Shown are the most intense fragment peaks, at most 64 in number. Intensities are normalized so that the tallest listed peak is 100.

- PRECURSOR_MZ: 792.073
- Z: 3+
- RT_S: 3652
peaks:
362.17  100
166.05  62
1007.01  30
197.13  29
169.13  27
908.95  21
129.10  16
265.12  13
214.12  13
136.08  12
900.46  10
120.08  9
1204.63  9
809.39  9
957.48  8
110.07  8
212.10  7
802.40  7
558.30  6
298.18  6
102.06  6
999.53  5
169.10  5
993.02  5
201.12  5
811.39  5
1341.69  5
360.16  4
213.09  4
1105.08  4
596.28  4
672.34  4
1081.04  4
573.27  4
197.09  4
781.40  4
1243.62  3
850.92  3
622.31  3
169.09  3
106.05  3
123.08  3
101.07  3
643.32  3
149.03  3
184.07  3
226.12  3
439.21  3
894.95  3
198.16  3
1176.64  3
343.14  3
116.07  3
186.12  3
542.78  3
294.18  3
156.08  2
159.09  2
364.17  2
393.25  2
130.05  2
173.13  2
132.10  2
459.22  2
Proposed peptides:
1) VNPDFVHPDARSPTSPVPVPVM[+15.9949] - 0.90
Mods: oxidation on M22; Matched intensity: 74%; Bond coverage: 9 of 21; Source protein: Protein kinase C gamma type (Prkcg, P63318); Stretches of unproven order: V1-N2, P3-F5, P8-V17
Annotation: 166.05 y1; 265.12 y2; 362.17 y3; 558.30 y5; 1081.04 y20++; 214.12 b2; 573.27 b5; 672.34 b6; 809.39 b7; 908.95 b17++; 957.48 b18++; 1007.01 b19++; 1105.08 b21++; 102.06 y1-CH4SO; 201.12 y2-CH4SO; 298.18 y3-CH4SO; 197.09 b2-NH3; 186.12 a2; 781.40 a7; 169.13 int. PV-CO; 197.13 int. PV; 212.10 int. NP; 213.09 int. PD; 294.18 int. PVP; 360.16 int. PDF; 393.25 int. PVPV; 459.22 int. PDFV; 596.28 int. PDFVH; 110.07 immonium H; 120.08 immonium F

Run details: Derived from Mus musculus. Sample details: material: brain; strain: C57BL/KS; genotype: Lepr db/+; health: lean control; time: age 15 weeks. The peptides were analyzed without enzymatic digestion. Acquired with HCD fragmentation.